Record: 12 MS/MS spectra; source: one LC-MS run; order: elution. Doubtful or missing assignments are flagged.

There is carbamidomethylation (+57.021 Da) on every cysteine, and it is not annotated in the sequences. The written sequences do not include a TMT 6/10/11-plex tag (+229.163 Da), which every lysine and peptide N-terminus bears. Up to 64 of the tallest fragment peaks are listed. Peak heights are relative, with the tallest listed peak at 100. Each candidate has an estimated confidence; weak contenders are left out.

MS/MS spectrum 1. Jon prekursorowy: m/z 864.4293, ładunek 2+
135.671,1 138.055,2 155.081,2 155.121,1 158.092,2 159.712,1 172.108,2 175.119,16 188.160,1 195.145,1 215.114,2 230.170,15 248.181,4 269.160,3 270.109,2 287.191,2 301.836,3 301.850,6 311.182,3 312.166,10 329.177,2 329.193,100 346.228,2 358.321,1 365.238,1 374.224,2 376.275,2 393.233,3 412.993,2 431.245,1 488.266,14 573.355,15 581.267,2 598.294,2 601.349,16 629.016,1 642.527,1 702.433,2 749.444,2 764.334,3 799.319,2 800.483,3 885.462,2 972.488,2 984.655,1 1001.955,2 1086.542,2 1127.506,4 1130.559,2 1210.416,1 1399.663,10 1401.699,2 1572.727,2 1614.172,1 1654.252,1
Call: GSGGIP(+15.99)GNSGTPGDPGR
Chance of being right: 70%
Precursor neutral mass: 1726.844 Da
Labelled peaks:
y3	329.193
b5	601.349
y1	175.119
a5	573.355
whole tag	230.170
b4	488.266
b14	1399.663
y3-NH3	312.166
y12	1127.506
y3-H2O	311.182
PGD internal	270.109
y1-NH3	158.092
b8	885.462
b11	1130.559
y6	598.294
b9	972.488
y6-NH3	581.267
a2	346.228
b2	374.224
b1	287.191
PG internal	155.081
y2-NH3	215.114
b3	431.245

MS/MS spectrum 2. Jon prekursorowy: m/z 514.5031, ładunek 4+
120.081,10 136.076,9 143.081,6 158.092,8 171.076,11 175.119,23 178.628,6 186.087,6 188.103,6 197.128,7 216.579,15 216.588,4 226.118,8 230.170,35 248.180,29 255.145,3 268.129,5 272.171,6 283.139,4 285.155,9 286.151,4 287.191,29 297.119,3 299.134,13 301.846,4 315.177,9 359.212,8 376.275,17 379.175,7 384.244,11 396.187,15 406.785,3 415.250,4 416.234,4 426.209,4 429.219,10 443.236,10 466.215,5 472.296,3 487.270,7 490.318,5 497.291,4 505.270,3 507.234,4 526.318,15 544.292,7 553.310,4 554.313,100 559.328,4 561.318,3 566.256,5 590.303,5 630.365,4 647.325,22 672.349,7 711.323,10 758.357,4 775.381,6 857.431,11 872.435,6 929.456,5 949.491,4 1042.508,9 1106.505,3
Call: GPP(+15.99)GPP(+15.99)GQP(+15.99)GPQGFQGM(+15.99)R
Chance of being right: 65%
Precursor neutral mass: 2053.983 Da
Labelled peaks:
b4	554.313
whole tag	230.170
b1	287.191
y1	175.119
y6-CH4SO	647.325
PP(+15.99)GQ internal	396.187
a4	526.318
P(+15.99)GQ internal	299.134
b2	384.244
y6	711.323
F immonium	120.081
y4-CH4SO	443.236
y10-CH4SO	1042.508
y3-CH4SO	315.177
y1-NH3	158.092
y3	379.175
y8-CH4SO	872.435
y7-CH4SO	775.381
P(+15.99)GPP(+15.99)GQ internal	566.256
PP(+15.99)G internal	268.129
y5-CH4SO	590.303
y9-CH4SO	929.456
GPQ internal	283.139
b8	949.491
b3	497.291
y4	507.234
y10	1106.505

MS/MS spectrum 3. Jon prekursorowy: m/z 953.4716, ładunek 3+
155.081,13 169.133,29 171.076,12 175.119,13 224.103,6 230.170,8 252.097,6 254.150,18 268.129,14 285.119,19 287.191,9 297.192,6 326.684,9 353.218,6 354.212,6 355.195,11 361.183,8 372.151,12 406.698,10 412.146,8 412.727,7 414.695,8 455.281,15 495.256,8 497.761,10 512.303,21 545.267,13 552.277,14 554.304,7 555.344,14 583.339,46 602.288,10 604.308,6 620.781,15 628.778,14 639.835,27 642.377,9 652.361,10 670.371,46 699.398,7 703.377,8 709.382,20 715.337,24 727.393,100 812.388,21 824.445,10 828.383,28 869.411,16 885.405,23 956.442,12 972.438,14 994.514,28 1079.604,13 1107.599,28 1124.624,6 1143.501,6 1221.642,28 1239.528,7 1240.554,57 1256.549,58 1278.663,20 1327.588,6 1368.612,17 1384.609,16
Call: GPAGASGPP(+15.99)GLNGPVGAP(+15.99)GNSGP(+15.99)P(+15.99)GPSGER
Chance of being right: 75%
Precursor neutral mass: 2857.393 Da
Labelled peaks:
b7	727.393
y13	1256.549
b5	583.339
b6	670.371
b11	1107.599
b10	994.514
y8	828.383
b12	1221.642
y7	715.337
y9	885.405
b4	512.303
b7-H2O	709.382
b13	1278.663
P(+15.99)GN internal	285.119
GPV internal	254.150
y15	1384.609
b3	455.281
GPP(+15.99) internal	268.129
PP(+15.99)GLNG internal	552.277
y13^2	628.778
y10	972.438
a5	555.344
y5	545.267
a11	1079.604
y1	175.119
GP internal	155.081
P(+15.99)G internal	171.076
P(+15.99)GNS internal	372.151
b6-H2O	652.361
b8	824.445
y6	602.288
b1	287.191
a6	642.377
whole tag	230.170
y3	361.183
PP(+15.99)GLN internal	495.256
y8^2	414.695
y13-NH3	1239.528
a7	699.398
y14	1327.588
y12	1143.501

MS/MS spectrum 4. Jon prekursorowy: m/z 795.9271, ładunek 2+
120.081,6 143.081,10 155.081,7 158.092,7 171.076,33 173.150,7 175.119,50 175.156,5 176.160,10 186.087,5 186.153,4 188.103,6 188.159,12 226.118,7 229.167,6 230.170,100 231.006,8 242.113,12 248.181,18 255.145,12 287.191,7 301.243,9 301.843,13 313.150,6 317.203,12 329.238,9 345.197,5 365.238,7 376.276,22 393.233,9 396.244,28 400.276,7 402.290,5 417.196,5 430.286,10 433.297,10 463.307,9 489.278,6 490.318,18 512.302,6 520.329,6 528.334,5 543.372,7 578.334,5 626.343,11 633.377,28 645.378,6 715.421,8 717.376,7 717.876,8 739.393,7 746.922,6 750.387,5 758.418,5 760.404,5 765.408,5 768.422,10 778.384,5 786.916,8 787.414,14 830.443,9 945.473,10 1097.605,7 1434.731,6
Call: YVEEVTGASHIR picked at isotope +1
Chance of being right: 55%
Precursor neutral mass: 1589.840 Da (M+1 peak)
Labelled peaks:
whole tag	230.170
y1	175.119
parent-NH3^2 iso1	787.414
b1	393.233
parent-NH3^2	786.916
y1-NH3	158.092
a1	365.238
y4	512.302
b4	750.387

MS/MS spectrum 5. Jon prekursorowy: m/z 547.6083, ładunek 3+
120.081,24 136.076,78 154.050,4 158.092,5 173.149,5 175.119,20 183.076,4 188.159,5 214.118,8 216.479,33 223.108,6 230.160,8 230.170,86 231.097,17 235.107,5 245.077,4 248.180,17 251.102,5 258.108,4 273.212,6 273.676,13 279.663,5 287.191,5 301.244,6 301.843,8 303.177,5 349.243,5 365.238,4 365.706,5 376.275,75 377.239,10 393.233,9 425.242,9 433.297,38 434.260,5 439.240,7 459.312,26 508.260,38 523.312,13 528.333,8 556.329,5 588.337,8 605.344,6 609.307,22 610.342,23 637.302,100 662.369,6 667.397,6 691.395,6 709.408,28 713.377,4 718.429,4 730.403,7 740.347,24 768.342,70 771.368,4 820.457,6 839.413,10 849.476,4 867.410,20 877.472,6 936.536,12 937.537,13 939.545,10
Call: YDEMVYSM(+15.99)K picked at isotope +1
Chance of being right: 99%
Backbone bonds with an ion: 8 of 8; Protein match: 14-3-3 protein epsilon (A0A977THL8); Precursor neutral mass: 1639.803 Da (M+1 peak)
Labelled peaks:
b3	637.302
whole tag	230.170
Y immonium	136.076
y1	376.275
b4	768.342
b2	508.260
y4-CH4SO	709.408
y2-CH4SO	459.312
a4	740.347
y3	610.342
a3	609.307
b5	867.410
y2	523.312
a5	839.413
b1	393.233
YS-CO internal	223.108
YS internal	251.102
a1	365.238
DE internal	245.077

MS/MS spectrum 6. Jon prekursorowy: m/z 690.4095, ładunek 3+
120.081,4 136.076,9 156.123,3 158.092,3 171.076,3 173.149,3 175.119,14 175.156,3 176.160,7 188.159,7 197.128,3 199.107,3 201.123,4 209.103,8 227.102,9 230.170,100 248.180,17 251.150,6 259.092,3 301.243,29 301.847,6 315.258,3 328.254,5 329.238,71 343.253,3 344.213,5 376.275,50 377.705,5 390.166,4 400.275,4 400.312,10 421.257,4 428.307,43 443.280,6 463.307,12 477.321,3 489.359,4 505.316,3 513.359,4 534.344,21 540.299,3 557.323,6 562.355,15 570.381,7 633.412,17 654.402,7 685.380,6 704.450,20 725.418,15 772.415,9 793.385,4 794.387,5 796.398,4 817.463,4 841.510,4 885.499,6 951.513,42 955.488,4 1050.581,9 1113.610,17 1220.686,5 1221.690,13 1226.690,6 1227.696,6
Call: NVNQSLLDLHAVASK picked at isotope +2
Chance of being right: 99%
Backbone bonds with an ion: 13 of 14; Precursor neutral mass: 2068.207 Da (M+2 peak)
Labelled peaks:
whole tag	230.170
y1	376.275
y3	534.344
y5	704.450
y4	633.412
b8	1113.610
y2	463.307
b5	772.415
b9 iso1	1227.696
b6	885.499
b3	557.323
b9	1226.690
b2	443.280
b4	685.380
b1	344.213
y6	841.510
y6^2	421.257
b3-NH3	540.299

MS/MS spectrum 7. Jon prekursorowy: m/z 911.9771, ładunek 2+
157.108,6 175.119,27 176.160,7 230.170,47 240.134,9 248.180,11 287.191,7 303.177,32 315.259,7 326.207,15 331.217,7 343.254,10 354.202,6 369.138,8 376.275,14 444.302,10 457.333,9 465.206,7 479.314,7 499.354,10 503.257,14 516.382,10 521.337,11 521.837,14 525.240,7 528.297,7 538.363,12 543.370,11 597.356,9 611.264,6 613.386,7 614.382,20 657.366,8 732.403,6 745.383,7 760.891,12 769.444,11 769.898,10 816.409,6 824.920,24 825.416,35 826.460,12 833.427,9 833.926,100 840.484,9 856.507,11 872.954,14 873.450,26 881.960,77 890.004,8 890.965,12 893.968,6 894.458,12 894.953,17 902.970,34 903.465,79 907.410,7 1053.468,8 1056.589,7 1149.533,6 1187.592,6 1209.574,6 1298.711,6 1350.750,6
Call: IRDLEAELEAEQR and a sodium ion in place of a proton (+21.982 Da), position not fixed by the fragments
Chance of being right: 90%
Protein match: Paramyosin (A0A286QYA2); Precursor neutral mass: 1821.940 Da
Labelled peaks:
parent-NH3^2	903.465
whole tag	230.170
b12^2 iso1	825.416
parent-H2O^2	902.970
y2	303.177
y1	175.119
b12^2	824.920
b3	614.382
y4	503.257
b11^2	760.891
b5	856.507
b1	343.254
b2	499.354
b3-NH3	597.356
b7	1056.589
a1	315.259
y10	1209.574
y1-H2O	157.108
b12-NH3^2	816.409

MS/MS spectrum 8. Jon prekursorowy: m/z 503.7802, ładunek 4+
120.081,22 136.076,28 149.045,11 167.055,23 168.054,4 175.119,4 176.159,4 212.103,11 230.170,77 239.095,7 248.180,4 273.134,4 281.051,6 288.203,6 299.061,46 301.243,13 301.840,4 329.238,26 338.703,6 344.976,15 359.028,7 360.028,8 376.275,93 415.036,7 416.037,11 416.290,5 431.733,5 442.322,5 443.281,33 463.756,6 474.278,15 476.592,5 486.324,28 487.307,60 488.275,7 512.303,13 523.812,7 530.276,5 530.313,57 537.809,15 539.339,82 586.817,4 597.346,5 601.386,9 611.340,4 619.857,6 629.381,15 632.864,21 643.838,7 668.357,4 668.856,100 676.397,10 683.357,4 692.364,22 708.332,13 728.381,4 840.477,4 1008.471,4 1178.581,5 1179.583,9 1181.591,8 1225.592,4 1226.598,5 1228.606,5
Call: VNSVPNIVFDHYK with a sodium ion in place of a proton (+21.982 Da); the site is not settled
Chance of being right: 90%
Protein match: Hemocyanin type 1 (A0A7R6RYX0); Precursor neutral mass: 2011.092 Da
Labelled peaks:
y1	376.275
y2	539.339
whole tag	230.170
b3	530.313
b2	443.281
Y immonium	136.076
b1	329.238
y9^2	692.364
F immonium	120.081
b4	629.381
PNIVFD(+21.98) internal	708.332
b3-H2O	512.303
a1	301.243
PN internal	212.103
y3	676.397
a4	601.386
y8^2	643.838
y3^2	338.703
y6^2	530.276
y9-H2O^2	683.357
b11-H2O^2	728.381
y7^2	586.817
b6	840.477

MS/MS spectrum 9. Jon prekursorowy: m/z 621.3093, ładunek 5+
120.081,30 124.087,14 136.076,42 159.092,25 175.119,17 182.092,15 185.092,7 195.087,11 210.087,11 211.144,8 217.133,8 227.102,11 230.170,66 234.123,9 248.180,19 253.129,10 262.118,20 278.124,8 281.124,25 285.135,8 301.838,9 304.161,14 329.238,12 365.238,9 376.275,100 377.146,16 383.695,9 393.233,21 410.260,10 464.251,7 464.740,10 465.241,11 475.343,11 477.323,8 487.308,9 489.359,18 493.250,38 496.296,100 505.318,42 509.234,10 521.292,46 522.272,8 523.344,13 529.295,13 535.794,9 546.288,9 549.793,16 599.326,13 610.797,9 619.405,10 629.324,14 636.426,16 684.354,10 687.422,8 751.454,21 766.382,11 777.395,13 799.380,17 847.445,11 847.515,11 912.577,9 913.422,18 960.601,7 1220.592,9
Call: YQYDNLVFHGHTIPELDHM(+15.99)LEER picked at isotope +1
Chance of being right: 45%
Other candidates: YQYDNLVFHGHTIP(+15.99)ELDHMLEER picked at isotope +1 (10%)
The site of the modification is ambiguous.
Precursor neutral mass: 3101.510 Da (M+1 peak)
Labelled peaks (best match):
whole tag	230.170
b2	521.292
Y immonium	136.076
F immonium	120.081
b1	393.233
b5	913.422
y1	175.119
b4	799.380
y2	304.161
y5-CH4SO	629.324
y6-CH4SO	766.382
b3	684.354
y4	546.288
y10-CH4SO	1220.592
a1	365.238

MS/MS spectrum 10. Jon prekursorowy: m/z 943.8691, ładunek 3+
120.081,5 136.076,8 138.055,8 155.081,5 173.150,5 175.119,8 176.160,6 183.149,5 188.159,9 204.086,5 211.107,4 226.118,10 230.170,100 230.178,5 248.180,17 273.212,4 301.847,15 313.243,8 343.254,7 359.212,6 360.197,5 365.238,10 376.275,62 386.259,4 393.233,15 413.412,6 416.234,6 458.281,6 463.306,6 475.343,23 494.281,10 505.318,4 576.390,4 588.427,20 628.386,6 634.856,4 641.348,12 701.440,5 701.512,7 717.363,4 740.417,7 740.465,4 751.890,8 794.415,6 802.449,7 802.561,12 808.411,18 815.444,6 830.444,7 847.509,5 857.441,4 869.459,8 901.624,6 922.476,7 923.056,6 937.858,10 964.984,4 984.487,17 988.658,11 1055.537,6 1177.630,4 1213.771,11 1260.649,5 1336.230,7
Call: YTFVEDCKNPQSVTILVK picked at isotope +1
Chance of being right: 99%
Backbone bonds with an ion: 14 of 17; Protein match: Chaperonin containing T-complex polypeptide subunit zeta (H9AWU2); Precursor neutral mass: 2828.585 Da (M+1 peak)
Labelled peaks:
whole tag	230.170
y1	376.275
y2	475.343
y3	588.427
b9^2	808.411
b6	984.487
b1	393.233
y5	802.561
b3	641.348
y9	1213.771
y7	988.658
parent-NH3^3	937.858
b2	494.281
a1	365.238
PQ internal	226.118
Y immonium	136.076
b5	869.459
b4	740.417
y4	701.512
y6	901.624
b14-H2O^2	1055.537
y12^2	923.056
F immonium	120.081
b16^2	1177.630

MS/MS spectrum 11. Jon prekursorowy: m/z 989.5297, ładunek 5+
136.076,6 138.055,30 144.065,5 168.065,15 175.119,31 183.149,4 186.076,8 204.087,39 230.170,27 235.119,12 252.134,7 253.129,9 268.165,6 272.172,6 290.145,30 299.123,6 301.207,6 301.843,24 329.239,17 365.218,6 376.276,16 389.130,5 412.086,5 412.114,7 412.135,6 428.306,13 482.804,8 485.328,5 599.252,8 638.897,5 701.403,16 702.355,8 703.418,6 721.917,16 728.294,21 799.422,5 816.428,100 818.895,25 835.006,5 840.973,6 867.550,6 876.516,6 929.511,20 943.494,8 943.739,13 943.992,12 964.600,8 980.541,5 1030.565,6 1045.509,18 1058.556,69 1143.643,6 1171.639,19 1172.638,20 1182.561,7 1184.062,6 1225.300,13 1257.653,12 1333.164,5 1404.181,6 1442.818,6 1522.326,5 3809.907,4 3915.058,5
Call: VVGTDDIELPPGILKEPTIEFEPALGDGLKHEDEGHDDR picked at isotope +3
Chance of being right: 90%
Backbone bonds with an ion: 14 of 38; Protein match: Hemocyanin type 1 (A0A7R6RYX0); Precursor neutral mass: 4942.612 Da (M+3 peak)
Labelled peaks:
b6	816.428
b8	1058.556
y1	175.119
y2	290.145
whole tag	230.170
y12^2	818.895
y6	728.294
b7	929.511
b9 iso1	1172.638
b9	1171.639
y17^2	1045.509
b1	329.239
b5	701.403
b2	428.306
y5	599.252
PPG internal	252.134
a9	1143.643
LPPG internal	365.218
PGILKE internal	867.550
a8	1030.565
PGI internal	268.165
b3	485.328
GTDD internal	389.130

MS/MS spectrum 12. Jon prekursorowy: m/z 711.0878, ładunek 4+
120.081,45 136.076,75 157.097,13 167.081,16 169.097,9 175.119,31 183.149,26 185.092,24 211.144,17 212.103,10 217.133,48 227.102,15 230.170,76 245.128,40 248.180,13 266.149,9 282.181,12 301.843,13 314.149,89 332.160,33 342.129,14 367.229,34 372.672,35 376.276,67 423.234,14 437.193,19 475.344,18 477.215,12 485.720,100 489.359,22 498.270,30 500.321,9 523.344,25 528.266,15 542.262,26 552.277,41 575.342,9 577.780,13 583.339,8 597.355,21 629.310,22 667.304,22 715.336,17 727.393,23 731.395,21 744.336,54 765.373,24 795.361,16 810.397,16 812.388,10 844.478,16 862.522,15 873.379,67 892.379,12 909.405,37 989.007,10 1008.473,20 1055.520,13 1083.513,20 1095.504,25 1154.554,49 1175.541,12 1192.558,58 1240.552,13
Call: HMMDEPLAPFSYPSVNQDEFTR picked at isotope +1
Chance of being right: 99%
Backbone bonds with an ion: 17 of 21; Protein match: Hemocyanin type 2 (A0A7R6MNQ8); Precursor neutral mass: 2840.322 Da (M+1 peak)
Labelled peaks:
b6^2	485.720
PFS-H2O internal	314.149
whole tag	230.170
Y immonium	136.076
b5	873.379
y10	1192.558
b4	744.336
b8	1154.554
PF-CO internal	217.133
F immonium	120.081
y4	552.277
PF internal	245.128
y7	909.405
b4^2	372.672
b1	367.229
PFS internal	332.160
y1	175.119
b2	498.270
PL-CO internal	183.149
b7^2	542.262
y9	1095.504
PS internal	185.092
y5	667.304
b3	629.310
b7	1083.513
y8	1008.473
b5^2	437.193
PL internal	211.144
y6	795.361
PS-H2O internal	167.081
EP internal	227.102
DEP internal	342.129
y3	423.234
a7	1055.520
PS-CO internal	157.097
b8^2	577.780
y7-NH3	892.379
y10-NH3	1175.541
PLA internal	282.181
AP internal	169.097

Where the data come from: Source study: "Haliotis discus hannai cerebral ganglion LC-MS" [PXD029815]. The biological material was derived from Haliotis discus hannai. Conditions of this sample: run type: fraction series; material: cerebral ganglion; time of day: 00:00 (group D) and 12:00 (group L) mixed in TMT set. Digestion of the proteins employed trypsin. MS instrument: LTQ FT | fragmentation: HCD.